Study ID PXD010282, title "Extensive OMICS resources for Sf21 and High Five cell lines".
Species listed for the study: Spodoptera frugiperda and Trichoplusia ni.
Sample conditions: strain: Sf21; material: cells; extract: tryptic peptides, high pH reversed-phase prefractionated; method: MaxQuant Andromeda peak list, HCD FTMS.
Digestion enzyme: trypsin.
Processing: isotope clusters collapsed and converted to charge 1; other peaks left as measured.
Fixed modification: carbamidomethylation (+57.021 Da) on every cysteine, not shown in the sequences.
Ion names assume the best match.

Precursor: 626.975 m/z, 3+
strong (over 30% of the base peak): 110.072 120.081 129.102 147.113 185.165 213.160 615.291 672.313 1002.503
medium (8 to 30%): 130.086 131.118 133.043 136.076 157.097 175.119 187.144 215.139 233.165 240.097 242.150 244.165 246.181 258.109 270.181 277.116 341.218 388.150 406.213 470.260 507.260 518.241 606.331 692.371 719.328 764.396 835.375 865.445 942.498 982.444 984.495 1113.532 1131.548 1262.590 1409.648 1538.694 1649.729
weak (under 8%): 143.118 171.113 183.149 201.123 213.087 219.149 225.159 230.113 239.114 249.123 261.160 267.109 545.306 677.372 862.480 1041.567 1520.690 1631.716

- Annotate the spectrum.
  m/z 147.11: y1
m/z 246.18: y2
m/z 406.21: y3
m/z 507.26: y4
m/z 606.33: y5
m/z 677.37: y6
m/z 764.40: y7
m/z 865.45: y8
m/z 1002.50: y9
m/z 1131.55: y10
m/z 1262.59: y11
m/z 1409.65: y12
m/z 1538.69: y13
m/z 213.16: b2
m/z 341.22: b3
m/z 470.26: b4
m/z 129.10: y1-H2O
m/z 130.09: y1-NH3
m/z 984.50: y9-H2O
m/z 1113.53: y10-H2O
m/z 1520.69: y13-H2O
m/z 1649.73: y14-NH3
m/z 185.17: a2
m/z 143.12: int AV-CO
m/z 171.11: int AV
m/z 201.12: int VT
m/z 230.11: int QE-CO
m/z 239.11: int HT
m/z 240.10: int QE-H2O
m/z 242.15: int LQ
m/z 249.12: int EF-CO
m/z 258.11: int QE
m/z 267.11: int EH
m/z 277.12: int EF
m/z 110.07: imm(H)
m/z 120.08: imm(F)
m/z 133.04: imm(C(cam))

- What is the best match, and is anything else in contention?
  VLQEFMEHTSAVTCVK - near certain

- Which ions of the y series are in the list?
  y1, y2, y3, y4, y5, y6, y7, y8, y9, y10, y11, y12 and y13.

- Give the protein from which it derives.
  Katanin p80 WD40 repeat-containing subunit B1 (LOC118273385, A0A9R0DMX9, Spodoptera frugiperda), residues 178 to 193 (shared; other genes: 1).